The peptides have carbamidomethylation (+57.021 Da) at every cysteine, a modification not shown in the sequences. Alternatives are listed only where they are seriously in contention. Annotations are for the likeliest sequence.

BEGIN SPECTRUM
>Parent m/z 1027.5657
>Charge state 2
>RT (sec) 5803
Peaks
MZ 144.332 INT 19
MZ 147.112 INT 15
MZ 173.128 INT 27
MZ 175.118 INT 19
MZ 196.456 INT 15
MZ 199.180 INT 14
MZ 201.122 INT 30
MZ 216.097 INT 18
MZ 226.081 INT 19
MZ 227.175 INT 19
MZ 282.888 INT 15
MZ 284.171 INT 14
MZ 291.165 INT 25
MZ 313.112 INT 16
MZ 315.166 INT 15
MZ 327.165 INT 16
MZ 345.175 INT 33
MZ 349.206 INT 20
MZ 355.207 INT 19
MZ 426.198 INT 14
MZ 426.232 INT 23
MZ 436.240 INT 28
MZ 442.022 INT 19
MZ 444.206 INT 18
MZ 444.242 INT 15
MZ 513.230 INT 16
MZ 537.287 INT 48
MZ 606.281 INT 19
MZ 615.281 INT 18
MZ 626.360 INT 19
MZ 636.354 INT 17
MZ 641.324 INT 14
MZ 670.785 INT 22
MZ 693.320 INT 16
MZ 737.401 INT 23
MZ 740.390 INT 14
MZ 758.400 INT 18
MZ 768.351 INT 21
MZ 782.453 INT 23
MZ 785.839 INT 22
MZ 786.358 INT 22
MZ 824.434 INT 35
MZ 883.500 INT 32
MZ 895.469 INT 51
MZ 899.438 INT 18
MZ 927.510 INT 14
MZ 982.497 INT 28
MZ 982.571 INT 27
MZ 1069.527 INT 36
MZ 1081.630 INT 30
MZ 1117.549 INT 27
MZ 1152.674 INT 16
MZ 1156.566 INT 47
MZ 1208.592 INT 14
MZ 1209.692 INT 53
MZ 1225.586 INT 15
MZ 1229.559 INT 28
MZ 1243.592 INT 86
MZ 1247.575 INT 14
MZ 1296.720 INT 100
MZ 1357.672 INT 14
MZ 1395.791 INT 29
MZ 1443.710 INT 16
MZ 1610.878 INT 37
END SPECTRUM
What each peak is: 147.112 = y1 +K | 284.171 = y2 +H | 355.207 = y3 +A | 626.360 = y6 +TAV | 782.453 = y8 +GV | 883.500 = y9 +T | 982.571 = y10 +V | 1081.630 = y11 +V | 1152.674 = y12 +A | 1209.692 = y13 +G | 1296.720 = y14 +S | 1395.791 = y15 +V | 1610.878 = y17 +SQ | 927.510 = y20^2+ +SGV | 201.122 = b2 +TV | 345.175 = b4 +SG | 444.242 = b5 +V | 758.400 = b8 +SQV | 327.165 = b4-H2O | 426.232 = b5-H2O | 641.324 = b7-H2O | 740.390 = b8-H2O | 173.128 = a2 | 216.097 = internal SGA | 315.166 = internal VSQ
Possible peptides:
#1 TVSGVSQVSGAVVTGVTAVAHK (0.99)
Elemental formula: C88H152N26O30; Theoretical neutral mass: 2053.1168 Da; Mass error: +0.0 ppm; Matched intensity: 41%; Backbone bonds with an ion: 15 of 21; From protein: Alpha-synuclein-like (LOC115593266, A0A671VE22); Organism: Sparus aurata

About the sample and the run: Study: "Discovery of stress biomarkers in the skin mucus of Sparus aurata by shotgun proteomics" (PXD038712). Sample source (organism): Sparus aurata. The sample: material: skin mucus; treatment: hypoxia. Proteolytic enzyme: trypsin. The data come from Q Exactive.